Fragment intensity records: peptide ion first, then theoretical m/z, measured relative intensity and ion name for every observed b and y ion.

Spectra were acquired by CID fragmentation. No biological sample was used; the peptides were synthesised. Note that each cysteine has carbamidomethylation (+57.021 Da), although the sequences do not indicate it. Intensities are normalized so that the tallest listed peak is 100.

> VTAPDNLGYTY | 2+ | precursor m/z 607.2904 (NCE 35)
- 182.081  18 "y1"
- 201.123  2 "b2"
- 272.160  2 "b3"
- 283.129  27 "y2"
- 446.192  5 "y3"
- 484.240  3 "b5"
- 503.214  17 "y4"
- 598.283  100 "b6"
- 616.298  5 "y5"
- 711.367  22 "b7"
- 768.389  3 "b8"
- 931.452  37 "b9"
- 942.420  23 "y8"
- 1013.457  3 "y9"
- 1032.500  48 "b10"

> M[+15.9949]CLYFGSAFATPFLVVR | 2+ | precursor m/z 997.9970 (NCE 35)
- 308.073  3 "b2"
- 373.256  6 "y3"
- 421.157  15 "b3"
- 486.340  4 "y4"
- 560.829  2 "y10++"
- 584.221  17 "b4"
- 633.408  2 "y5"
- 730.461  100 "y6"
- 731.289  41 "b5"
- 787.922  2 "y14++"
- 788.311  6 "b6"
- 831.509  55 "y7"
- 844.464  2 "y15++"
- 875.343  10 "b7"
- 902.546  49 "y8"
- 924.479  1 "y16++"
- 946.380  21 "b8"
- 1049.614  55 "y9"
- 1093.448  20 "b9"
- 1120.651  20 "y10"
- 1164.485  22 "b10"
- 1207.683  13 "y11"
- 1264.705  54 "y12"
- 1265.533  59 "b11"
- 1411.773  40 "y13"
- 1509.654  2 "b13"
- 1574.837  23 "y14"
- 1622.738  4 "b14"
- 1687.921  5 "y15"
- 1721.807  6 "b15"
- 1820.875  6 "b16"

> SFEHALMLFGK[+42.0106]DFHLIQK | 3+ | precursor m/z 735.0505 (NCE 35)
- 235.108  4 "b2"
- 275.171  7 "y2"
- 286.627  6 "b5++"
- 319.703  4 "y5++"
- 343.169  11 "b6++"
- 364.150  5 "b3"
- 388.255  10 "y3"
- 393.237  9 "y6++"
- 408.689  2 "b7++"
- 450.751  5 "y7++"
- 465.231  5 "b8++"
- 501.340  27 "y4"
- 535.803  9 "y8++"
- 564.314  18 "y9++"
- 567.276  10 "b10++"
- 572.246  27 "b5"
- 637.848  24 "y10++"
- 638.398  36 "y5"
- 652.329  21 "b11++"
- 685.330  27 "b6"
- 694.390  25 "y11++"
- 709.842  30 "b12++"
- 759.911  20 "y12++"
- 783.376  6 "b13++"
- 785.467  14 "y6"
- 816.371  75 "b7"
- 851.971  100 "y14++"
- 900.494  38 "y7"
- 908.448  36 "b15++"
- 920.501  49 "y15++"
- 929.455  40 "b8"
- 964.990  36 "b16++"
- 985.022  15 "y16++"
- 1029.019  48 "b17++"
- 1058.556  11 "y17++"
- 1070.599  13 "y8"
- 1076.523  15 "b9"
- 1127.621  14 "y9"
- 1133.545  8 "b10"
- 1274.689  6 "y10"
- 1303.650  1 "b11"
- 1418.677  7 "b12"
- 1565.746  5 "b13"

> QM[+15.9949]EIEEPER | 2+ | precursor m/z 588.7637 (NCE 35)
- 175.119  1 "y1"
- 276.101  3 "b2"
- 386.695  2 "y6++"
- 401.214  100 "y3"
- 405.144  2 "b3"
- 451.217  1 "y7++"
- 518.228  3 "b4"
- 524.734  2 "y8++"
- 530.257  53 "y4"
- 647.271  4 "b5"
- 659.299  77 "y5"
- 772.384  14 "y6"
- 776.313  4 "b6"
- 901.426  20 "y7"

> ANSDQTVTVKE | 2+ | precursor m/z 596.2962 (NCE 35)
- 186.087  7 "b2"
- 273.119  4 "b3"
- 276.155  69 "y2"
- 375.224  16 "y3"
- 388.146  9 "b4"
- 460.240  4 "y8++"
- 476.271  100 "y4"
- 503.756  9 "y9++"
- 516.205  16 "b5"
- 522.770  36 "b10++"
- 560.778  22 "y10++"
- 575.340  31 "y5"
- 617.253  4 "b6"
- 676.388  20 "y6"
- 716.321  40 "b7"
- 804.446  16 "y7"
- 817.369  13 "b8"
- 916.437  67 "b9"
- 919.473  16 "y8"
- 1006.505  42 "y9"
- 1044.532  18 "b10"

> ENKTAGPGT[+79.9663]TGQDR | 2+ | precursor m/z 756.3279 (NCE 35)
- 290.146  1 "y2"
- 473.235  2 "b4"
- 475.226  5 "y4"
- 544.273  1 "b5"
- 576.274  11 "y5"
- 634.785  5 "y12++"
- 691.807  3 "y13++"
- 698.347  100 "b7"
- 911.362  3 "y8"
- 968.383  8 "y9"
- 1039.420  5 "y10"
- 1140.468  3 "y11"

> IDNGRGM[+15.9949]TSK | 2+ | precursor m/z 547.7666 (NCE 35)
- 229.118  9 "b2"
- 234.145  2 "y2"
- 433.711  100 "y8++"
- 491.225  6 "y9++"
- 539.249  72 "y5"
- 760.341  2 "b7"
- 861.388  2 "b8"
- 866.415  2 "y8"
- 948.420  4 "b9"

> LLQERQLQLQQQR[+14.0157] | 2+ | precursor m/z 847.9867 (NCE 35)
- 317.193  3 "y2"
- 355.234  11 "b3"
- 384.722  3 "b6++"
- 441.264  1 "b7++"
- 445.252  11 "y3"
- 464.272  4 "y7++"
- 484.277  6 "b4"
- 505.293  1 "b8++"
- 528.301  3 "y8++"
- 561.835  1 "b9++"
- 573.310  24 "y4"
- 606.352  100 "y9++"
- 625.864  5 "b10++"
- 640.378  24 "b5"
- 670.873  9 "y10++"
- 686.394  38 "y5"
- 689.894  5 "b11++"
- 734.903  11 "y11++"
- 753.923  7 "b12++"
- 768.436  16 "b6"
- 791.445  14 "y12++"
- 814.453  37 "y6"
- 881.520  25 "b7"
- 927.537  32 "y7"
- 1009.579  58 "b8"
- 1055.596  44 "y8"
- 1122.663  49 "b9"
- 1250.722  44 "b10"
- 1378.780  21 "b11"
- 1506.839  40 "b12"